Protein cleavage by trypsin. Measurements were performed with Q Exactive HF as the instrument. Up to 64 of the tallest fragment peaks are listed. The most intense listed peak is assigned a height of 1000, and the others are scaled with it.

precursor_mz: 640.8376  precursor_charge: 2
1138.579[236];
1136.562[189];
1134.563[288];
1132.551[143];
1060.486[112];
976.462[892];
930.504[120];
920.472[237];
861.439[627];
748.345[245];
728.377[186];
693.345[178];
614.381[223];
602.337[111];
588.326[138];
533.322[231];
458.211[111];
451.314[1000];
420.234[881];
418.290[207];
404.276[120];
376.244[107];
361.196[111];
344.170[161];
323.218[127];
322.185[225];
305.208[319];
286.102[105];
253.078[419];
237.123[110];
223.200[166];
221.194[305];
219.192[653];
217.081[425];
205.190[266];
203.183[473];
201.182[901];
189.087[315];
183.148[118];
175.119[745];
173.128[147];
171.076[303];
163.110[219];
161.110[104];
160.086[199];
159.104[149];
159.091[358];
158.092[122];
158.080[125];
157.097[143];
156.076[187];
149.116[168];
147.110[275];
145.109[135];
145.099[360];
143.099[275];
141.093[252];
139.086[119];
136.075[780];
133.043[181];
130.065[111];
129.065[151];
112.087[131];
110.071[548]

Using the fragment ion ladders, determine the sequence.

From precursor m/z 640.8376 and charge 2+, the neutral mass comes to 1279.661 Da.

Beginning at water plus a proton (19.018), read the y ions from the C-terminus:
y1 175.119: +156.101 = R
y2 361.196: +186.077 = W
y4 588.326: +227.130 = a gap, perhaps A + R, or L/I + N, or Q + V
y5 748.345: +160.019 = C(+57.02)
y6 861.439: +113.094 = L/I
The gap from the last y ion to the whole peptide (MH+) is 419.23, which corresponds to D with the terminal +304.21

Take a proton (1.007) as the start and read the b series from the N-terminus:
b1 420.234: +419.227 = D with the terminal +304.21
b2 533.322: +113.088 = L/I
b3 693.345: +160.023 = C(+57.02)
b5 920.472: +227.127 = a gap, perhaps A + R, or L/I + N, or Q + V
From the end of the b ladder to the whole peptide (MH+, less water): 342.19 = a gap, perhaps R + W

Result: (+304.21)-DLC(+57.02)<gap 227.127>WR, incomplete where a mass is shown. L is written for L/I.

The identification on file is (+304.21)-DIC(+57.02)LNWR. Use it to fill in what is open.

227.127 Da is LN, whose residues add up to 227.127.
Its calculated mass is 1279.665 Da, and the precursor gives 1279.661.

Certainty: probable
Explained peaks:
112.087: Imm-R-NH3
133.043: Imm-C(cam)
158.092: y1-NH3
159.091: Imm-W
175.119: y1
305.208: cleaved tag
344.170: y2-NH3
361.196: y2
420.234: b1
458.211: y3-NH3
533.322: b2
588.326: y4
693.345: b3
748.345: y5
861.439: y6
920.472: b5